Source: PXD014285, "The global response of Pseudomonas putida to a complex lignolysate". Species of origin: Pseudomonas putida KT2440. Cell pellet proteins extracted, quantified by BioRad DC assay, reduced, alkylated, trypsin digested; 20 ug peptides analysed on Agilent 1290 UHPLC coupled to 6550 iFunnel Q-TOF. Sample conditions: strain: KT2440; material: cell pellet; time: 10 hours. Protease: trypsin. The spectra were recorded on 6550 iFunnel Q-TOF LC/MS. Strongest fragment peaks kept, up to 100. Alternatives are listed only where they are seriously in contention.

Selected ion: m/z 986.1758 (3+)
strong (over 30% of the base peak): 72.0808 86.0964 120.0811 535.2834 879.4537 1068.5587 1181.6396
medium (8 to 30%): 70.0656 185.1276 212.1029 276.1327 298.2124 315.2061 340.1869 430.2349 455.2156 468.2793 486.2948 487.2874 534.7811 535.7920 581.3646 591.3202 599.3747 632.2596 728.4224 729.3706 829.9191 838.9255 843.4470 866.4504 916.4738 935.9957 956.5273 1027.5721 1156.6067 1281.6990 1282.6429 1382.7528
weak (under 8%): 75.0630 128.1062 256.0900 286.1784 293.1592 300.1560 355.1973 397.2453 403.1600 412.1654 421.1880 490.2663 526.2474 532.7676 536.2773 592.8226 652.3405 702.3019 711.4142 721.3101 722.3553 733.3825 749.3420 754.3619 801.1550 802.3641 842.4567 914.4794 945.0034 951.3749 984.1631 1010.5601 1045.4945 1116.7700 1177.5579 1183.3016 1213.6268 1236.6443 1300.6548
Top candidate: LAISTLEDLAEGSFQTVIPEIDAIDPAK
Confidence: 99%
Elemental formula: C132H214N30O46; Explained intensity: 59%; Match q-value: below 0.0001; Organism: Pseudomonas putida; Measured neutral mass: 2955.506 Da
Peak labels: 1068.5587 [y10] | 86.0964 [immonium L/I] | 1181.6396 [y11] | 72.0808 [immonium V] | 120.0811 [immonium F] | 534.7811 [y10++] | 956.5273 [b9] | 70.0656 [immonium P] | 843.4470 [b8] | 468.2793 [b5-H2O] | 315.2061 [y3] | 1156.6067 [b11] | 728.4224 [b7] | 591.3202 [y11++] | 185.1276 [b2] | 599.3747 [b6] | 581.3646 [b6-H2O] | 340.1869 [internal IPE] | 298.2124 [b3] | 276.1327 [internal FQ] | 430.2349 [y4] | 1282.6429 [b13-H2O] | 729.3706 [y7] | 1027.5721 [b10] | 486.2948 [b5] | 455.2156 [internal PEID] | 526.2474 [internal PEIDA] | 300.1560 [internal DLA] | 842.4567 [y8] | 1300.6548 [b13] | 1213.6268 [b12]